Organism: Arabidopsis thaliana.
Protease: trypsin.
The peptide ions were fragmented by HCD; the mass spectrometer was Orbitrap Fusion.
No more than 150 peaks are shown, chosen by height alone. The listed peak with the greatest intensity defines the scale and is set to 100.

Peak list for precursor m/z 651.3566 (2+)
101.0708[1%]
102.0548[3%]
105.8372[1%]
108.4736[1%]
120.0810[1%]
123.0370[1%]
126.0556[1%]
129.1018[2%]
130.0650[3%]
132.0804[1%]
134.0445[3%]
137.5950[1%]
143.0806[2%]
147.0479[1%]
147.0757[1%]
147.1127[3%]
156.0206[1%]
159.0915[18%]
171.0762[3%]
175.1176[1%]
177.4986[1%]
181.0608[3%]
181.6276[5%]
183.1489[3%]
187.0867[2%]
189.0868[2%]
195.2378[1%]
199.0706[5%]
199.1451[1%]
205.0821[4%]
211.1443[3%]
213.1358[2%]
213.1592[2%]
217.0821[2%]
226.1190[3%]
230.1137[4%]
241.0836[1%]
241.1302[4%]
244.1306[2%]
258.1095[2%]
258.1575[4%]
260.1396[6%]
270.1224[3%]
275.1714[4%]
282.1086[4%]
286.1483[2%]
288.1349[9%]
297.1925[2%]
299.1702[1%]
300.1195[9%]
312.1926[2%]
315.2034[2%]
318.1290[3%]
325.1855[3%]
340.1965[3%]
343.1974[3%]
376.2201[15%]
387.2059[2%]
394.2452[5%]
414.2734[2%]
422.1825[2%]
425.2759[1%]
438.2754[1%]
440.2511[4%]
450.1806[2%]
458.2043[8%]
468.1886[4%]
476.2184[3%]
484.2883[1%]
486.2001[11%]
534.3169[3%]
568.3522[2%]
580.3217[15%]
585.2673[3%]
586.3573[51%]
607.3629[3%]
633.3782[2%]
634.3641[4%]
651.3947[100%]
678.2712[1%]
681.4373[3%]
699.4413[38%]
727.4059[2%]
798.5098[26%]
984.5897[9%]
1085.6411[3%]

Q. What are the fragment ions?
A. 586.36: y5 | 699.44: y6 | 798.51: y7 | 159.09: Imm-W | 376.22: y3 | 486.20: b4-H2O | 984.59: y8 | 300.12: b3-H2O | 288.13: internal-TW | 260.14: internal-TW-CO | 199.07: b2-H2O | 275.17: y2 | 440.25: internal-PITQ | 230.11: internal-TQ | 318.13: b3 | 585.27: b5-H2O | 270.12: internal-TW-H2O | 343.20: internal-ITQ | 102.05: a1 | 325.19: internal-ITQ-H2O | 147.11: y1 | 1085.64: y9 | 534.32: y9-H2O^2+ | 211.14: internal-LP | 681.44: y6-H2O | 183.15: internal-LP-CO | 387.21: internal-TWV | 129.10: y1-H2O | 312.19: internal-PIT | 568.35: y5-H2O | 217.08: b2 | 189.09: a2 | 213.16: internal-VL | 484.29: y8-NH3^2+ | 425.28: internal-LPIT | 101.07: Imm-Q

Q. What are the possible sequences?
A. ESTWVLPITQK (99%)

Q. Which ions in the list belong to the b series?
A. b2 and b3.

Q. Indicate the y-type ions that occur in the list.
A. y1, y2, y3, y5, y6, y7, y8 and y9.

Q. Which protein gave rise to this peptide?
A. Protein Ycf2 (ycf2-A, P56786), residues 158 to 168; number of other genes with the same peptide: 1.

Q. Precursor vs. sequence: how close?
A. The expected m/z is 651.3586, making the error -3.1 ppm.